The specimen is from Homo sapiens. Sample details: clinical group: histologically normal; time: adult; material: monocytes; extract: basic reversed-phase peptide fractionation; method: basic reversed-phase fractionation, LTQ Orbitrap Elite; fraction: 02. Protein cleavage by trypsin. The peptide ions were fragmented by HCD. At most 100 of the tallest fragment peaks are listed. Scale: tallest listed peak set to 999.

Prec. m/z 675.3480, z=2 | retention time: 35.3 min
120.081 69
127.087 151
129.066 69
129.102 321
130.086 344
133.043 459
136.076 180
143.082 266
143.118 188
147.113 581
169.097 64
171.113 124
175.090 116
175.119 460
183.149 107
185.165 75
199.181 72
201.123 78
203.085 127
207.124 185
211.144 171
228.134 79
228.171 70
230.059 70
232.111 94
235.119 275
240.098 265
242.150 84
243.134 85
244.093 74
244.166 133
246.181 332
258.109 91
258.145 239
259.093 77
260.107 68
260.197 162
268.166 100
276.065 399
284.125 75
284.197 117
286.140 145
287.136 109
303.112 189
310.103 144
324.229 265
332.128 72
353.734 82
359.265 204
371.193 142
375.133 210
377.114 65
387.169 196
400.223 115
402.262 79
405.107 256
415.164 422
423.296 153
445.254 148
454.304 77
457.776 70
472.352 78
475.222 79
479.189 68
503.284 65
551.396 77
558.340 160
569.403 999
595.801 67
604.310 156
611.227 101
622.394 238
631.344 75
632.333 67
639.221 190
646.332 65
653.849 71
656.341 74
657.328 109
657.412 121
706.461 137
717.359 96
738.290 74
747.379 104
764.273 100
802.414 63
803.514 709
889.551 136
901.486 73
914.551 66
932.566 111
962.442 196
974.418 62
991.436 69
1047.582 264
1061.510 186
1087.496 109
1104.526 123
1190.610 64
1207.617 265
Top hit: (carb)-VC(cam)DEPHPLLVK (0.99)
PTMs: carbamylation on the N-terminus and carbamidomethylation on C2; Calculated mass: 1348.6809 Da; Precursor mass error: +0.4 ppm; Intensity explained: 43%; Bonds covered: 9 of 10; Protein match: Replication factor C subunit 2 (RFC2, P35250); Residues: 254-264; Order taken from the database: D3-E4
Fragment matches:
y1-18 129.102
y1-17 130.086
Imm-C(cam) 133.043
b1 143.082
y1 147.113
y2-18 228.171
y2 246.181
b2 303.112
PLL internal 324.229
y6^2+ 353.734
y3 359.265
y7^2+ 402.262
C(cam)DE internal 405.107
PLLV internal 423.296
PHPL internal 445.254
y8-18^2+ 457.776
y4 472.352
DEPH internal 479.189
PHPLL internal 558.340
y5 569.403
y10-17^2+ 595.801
y10^2+ 604.310
PHPLLV internal 657.412
y6 706.461
y7 803.514
y8-18 914.551
b8 991.436
y9 1047.582
y10 1207.617